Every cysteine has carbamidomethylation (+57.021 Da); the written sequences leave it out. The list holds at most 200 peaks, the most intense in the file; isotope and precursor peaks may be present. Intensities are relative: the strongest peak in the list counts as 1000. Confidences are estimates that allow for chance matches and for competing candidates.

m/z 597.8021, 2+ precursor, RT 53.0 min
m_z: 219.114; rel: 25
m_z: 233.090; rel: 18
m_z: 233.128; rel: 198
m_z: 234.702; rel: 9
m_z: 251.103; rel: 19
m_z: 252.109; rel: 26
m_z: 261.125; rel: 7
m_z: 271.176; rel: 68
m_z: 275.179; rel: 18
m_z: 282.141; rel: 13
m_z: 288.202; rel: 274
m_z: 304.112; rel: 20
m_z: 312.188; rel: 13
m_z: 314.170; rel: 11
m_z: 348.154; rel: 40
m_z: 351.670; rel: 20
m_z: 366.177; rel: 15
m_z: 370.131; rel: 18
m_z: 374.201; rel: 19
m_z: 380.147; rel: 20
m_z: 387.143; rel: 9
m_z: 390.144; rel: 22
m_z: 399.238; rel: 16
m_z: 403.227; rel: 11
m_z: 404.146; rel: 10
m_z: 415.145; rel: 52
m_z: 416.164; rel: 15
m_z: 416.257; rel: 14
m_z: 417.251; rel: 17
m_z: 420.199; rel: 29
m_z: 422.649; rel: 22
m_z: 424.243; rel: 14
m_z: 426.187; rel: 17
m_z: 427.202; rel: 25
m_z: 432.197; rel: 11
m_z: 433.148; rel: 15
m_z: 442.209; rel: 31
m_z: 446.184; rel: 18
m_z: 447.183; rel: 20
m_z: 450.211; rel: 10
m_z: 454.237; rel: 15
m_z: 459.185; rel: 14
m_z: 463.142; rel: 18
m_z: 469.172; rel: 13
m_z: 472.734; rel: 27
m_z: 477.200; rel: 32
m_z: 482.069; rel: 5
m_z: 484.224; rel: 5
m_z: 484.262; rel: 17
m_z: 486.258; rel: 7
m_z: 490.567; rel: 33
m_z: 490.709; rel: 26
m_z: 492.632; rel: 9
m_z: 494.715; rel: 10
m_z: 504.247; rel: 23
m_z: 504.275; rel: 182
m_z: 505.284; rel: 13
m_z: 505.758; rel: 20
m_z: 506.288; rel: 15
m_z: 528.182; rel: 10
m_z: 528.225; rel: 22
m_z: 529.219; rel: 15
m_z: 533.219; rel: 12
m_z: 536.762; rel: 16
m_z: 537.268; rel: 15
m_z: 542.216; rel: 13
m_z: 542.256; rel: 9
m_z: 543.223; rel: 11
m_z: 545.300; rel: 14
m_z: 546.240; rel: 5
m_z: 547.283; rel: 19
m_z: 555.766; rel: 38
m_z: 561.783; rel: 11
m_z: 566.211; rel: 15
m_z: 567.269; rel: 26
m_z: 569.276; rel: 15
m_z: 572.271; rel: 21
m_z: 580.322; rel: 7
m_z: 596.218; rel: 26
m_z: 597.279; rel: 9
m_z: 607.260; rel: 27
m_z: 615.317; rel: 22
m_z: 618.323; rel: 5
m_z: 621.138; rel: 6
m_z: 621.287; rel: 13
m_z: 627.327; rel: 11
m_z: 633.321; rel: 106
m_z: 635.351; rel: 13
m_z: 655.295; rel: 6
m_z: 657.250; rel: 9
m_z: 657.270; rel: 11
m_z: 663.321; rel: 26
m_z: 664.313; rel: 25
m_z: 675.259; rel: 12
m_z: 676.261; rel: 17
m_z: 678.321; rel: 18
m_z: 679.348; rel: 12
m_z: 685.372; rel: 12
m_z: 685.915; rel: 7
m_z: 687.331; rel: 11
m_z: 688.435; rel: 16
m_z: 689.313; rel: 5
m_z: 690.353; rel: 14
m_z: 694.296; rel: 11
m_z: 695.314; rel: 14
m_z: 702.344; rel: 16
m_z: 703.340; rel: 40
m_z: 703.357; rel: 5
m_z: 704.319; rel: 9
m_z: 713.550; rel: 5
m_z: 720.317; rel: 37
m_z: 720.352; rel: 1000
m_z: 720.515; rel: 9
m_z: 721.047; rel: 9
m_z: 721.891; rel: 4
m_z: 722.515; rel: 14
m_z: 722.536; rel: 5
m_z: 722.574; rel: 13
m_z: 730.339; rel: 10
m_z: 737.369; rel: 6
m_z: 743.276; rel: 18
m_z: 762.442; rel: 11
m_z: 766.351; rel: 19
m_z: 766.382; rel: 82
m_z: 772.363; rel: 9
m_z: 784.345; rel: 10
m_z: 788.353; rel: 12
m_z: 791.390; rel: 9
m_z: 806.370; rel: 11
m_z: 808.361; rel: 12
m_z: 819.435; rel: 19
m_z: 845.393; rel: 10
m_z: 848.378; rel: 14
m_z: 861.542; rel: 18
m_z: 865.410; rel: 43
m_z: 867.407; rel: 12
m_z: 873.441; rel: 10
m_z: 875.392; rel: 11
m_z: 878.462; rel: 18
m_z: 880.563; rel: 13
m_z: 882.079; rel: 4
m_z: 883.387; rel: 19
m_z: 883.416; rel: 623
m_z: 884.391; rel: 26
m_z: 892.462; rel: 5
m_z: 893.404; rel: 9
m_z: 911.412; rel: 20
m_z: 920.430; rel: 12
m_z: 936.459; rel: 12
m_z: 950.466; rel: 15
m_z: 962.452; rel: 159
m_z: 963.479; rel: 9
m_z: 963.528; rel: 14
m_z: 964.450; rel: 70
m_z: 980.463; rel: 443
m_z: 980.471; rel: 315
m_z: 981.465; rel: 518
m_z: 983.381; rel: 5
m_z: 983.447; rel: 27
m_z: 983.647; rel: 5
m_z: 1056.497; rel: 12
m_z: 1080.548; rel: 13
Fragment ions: 288.20 (y2+), 417.25 (y3+), 504.28 (y4+), 633.32 (y5+), 720.35 (y6+), 883.42 (y7+), 442.21 (y7++), 980.47 (y8+), 547.28 (y9++), 312.19 (b3+), 271.18 (y2-NH3+), 399.24 (y3-H2O+), 486.26 (y4-H2O+), 615.32 (y5-H2O+), 702.34 (y6-H2O+), 703.34 (y6-NH3+), 351.67 (y6-H2O++), 865.41 (y7-H2O+), 962.45 (y8-H2O+), 233.09 (internal YS-H2O), 233.13 (internal PY-CO), 251.10 (internal YS), 261.13 (internal PY), 304.11 (internal SES), 348.15 (internal PYS), 380.15 (internal YSE), 477.20 (internal PYSE)
Plausible peptides: {"TLPYSESEIR": "very high"}
Mods: none | Error: -2.7 ppm | Intensity explained: 52% | Cleavages seen: 8 of 9 | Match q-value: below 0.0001 | Protein match: RuvB-like helicase 1 (rvb1, Q9C0X6) | Measured neutral mass: 1193.590 Da | Residues the ladder does not order: I9-R10

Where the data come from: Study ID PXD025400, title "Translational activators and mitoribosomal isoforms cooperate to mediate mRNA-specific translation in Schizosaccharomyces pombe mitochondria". Origin (species): Schizosaccharomyces pombe 927. The sample was digested using trypsin. Data were collected on timsTOF Pro.